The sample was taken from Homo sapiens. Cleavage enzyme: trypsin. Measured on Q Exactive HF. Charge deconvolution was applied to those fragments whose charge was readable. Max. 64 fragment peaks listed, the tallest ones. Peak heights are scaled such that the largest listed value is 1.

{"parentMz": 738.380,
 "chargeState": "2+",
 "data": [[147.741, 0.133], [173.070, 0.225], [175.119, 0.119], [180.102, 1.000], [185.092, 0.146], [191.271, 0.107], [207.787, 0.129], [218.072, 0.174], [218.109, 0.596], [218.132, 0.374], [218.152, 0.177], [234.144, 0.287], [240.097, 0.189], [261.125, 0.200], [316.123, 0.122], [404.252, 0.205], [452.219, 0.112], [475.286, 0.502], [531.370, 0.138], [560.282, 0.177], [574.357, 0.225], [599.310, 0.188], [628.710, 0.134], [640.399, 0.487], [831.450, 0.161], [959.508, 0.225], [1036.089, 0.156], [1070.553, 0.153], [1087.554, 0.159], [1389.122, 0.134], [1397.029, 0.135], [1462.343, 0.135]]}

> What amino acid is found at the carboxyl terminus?
Lysine, i.e. K.

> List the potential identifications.
LM(ox)QQQQEVAGLSK (99%)

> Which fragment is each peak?
234.144 (y2), 261.125 (b2), 404.252 (y4), 475.286 (y5), 574.357 (y6), 599.310 (y11-H2O²⁺), 831.450 (y8), 959.508 (y9), 1070.553 (y10-NH3), 1087.554 (y10)

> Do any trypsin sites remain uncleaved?
None were missed.

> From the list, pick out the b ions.
b2.